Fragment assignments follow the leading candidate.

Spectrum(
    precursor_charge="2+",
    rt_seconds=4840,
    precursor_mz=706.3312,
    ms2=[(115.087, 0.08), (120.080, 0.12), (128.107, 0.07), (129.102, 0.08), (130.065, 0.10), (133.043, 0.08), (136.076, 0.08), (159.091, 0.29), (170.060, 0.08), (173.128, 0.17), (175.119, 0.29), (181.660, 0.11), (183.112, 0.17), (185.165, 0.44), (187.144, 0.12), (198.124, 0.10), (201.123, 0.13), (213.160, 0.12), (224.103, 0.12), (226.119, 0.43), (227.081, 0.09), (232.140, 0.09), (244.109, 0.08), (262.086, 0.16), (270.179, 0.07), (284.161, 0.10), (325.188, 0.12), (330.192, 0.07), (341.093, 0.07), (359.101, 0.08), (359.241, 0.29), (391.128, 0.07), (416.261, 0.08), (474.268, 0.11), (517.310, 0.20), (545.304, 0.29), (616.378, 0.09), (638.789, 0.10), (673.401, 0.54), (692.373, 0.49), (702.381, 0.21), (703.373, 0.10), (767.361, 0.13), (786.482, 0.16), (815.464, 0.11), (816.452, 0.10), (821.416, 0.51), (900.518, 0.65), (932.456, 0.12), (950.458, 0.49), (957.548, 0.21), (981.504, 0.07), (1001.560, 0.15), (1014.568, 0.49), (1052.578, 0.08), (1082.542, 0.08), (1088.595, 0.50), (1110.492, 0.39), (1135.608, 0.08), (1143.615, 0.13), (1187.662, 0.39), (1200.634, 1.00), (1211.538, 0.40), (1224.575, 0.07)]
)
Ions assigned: y1+ +R (175.119), y3+ +AL (359.241), y4+ +D (474.268), y5+ +A (545.304), y6+ +F (692.373), y7+ +E (821.416), y8+ +E (950.458), y9+ +C[Carbamidomethyl] (1110.492), y10+ +T (1211.538), b2+ +VT (201.123), y8-H2O+ (932.456), b2-H2O+ (183.112), b3-H2O+ (284.161), a2+ (173.128), int. TC[Carbamidomethyl]E (391.128), Imm-F (120.080), Imm-C(cam) (133.043)
Assignment: VTTC[Carbamidomethyl]EEFADALR
Match confidence: near certain
PTMs: carbamidomethylation on C4
Chemical formula: C59H94N16O22S
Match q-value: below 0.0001
Neutral mass: 1410.648 Da
Stretches of unproven order: V1-T2, A10-L11
Probably mixed in: VIGEGGNLGVTALGR (2+, m/z 706.90): b2+ (213.160), y2+ (232.140), b3+ (270.179), y4+ (416.261), y5+ (517.310), y6+ (616.378), y7+ (673.401), y8+ (786.482), y10+ (957.548), y11+ (1014.568), y12+ (1143.615), y13+ (1200.634)

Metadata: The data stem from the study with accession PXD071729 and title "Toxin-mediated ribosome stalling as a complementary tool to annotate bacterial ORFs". The sample is from Mycobacterium tuberculosis H37Rv. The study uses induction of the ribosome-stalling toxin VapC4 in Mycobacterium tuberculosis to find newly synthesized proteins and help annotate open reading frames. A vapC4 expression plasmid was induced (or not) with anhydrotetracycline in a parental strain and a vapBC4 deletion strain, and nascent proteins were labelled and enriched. Digestion: trypsin. The instrument was Orbitrap Eclipse.